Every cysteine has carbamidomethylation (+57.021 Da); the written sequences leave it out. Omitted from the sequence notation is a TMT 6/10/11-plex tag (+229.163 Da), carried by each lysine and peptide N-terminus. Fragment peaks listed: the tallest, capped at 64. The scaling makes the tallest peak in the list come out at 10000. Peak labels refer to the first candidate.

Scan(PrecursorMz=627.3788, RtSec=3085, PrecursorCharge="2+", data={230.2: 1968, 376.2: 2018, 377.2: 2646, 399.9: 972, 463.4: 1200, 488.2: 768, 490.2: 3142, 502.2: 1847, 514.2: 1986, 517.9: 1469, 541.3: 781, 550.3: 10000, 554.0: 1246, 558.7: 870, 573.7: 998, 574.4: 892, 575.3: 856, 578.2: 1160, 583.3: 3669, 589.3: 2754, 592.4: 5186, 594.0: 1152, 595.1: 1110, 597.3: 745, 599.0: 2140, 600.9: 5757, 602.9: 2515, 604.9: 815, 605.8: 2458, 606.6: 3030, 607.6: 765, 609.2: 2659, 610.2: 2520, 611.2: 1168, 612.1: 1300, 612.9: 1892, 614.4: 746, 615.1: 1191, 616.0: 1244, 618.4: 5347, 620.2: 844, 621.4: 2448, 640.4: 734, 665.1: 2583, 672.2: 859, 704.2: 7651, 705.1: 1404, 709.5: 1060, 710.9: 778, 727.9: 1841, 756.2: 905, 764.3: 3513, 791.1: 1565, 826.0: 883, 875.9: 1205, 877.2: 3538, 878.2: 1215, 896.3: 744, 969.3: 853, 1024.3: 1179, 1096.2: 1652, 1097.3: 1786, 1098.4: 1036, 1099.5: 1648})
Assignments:
m/z 376.2: y1
m/z 463.4: y2
m/z 550.3: y3
m/z 665.1: y4
m/z 764.3: y5
m/z 877.2: y6
m/z 377.2: b1
m/z 490.2: b2
m/z 589.3: b3
m/z 704.2: b4
m/z 618.4: prec-H2O^2
m/z 705.1: b4 M+1
m/z 878.2: y6 M+1
Assignment: FIVDSSK
Certainty: very strong, 99%
Alternative assignments: none found
Modified residues: only the fixed ones
Formula: C52[13C]8H98N10[15N]2O16
Calculated monoisotopic mass: 1252.7433 Da
Matched intensity: 37%
Bond coverage: 6 of 6
Protein's organism: Mus musculus
Residues whose order the peaks leave open: none

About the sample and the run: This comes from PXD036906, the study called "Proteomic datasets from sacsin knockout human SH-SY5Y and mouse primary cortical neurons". The sample was obtained from Mus musculus. The digest was prepared with trypsin. The method of fragmentation was CID. Fragments were measured at unit resolution, so match them within 0.5 m/z.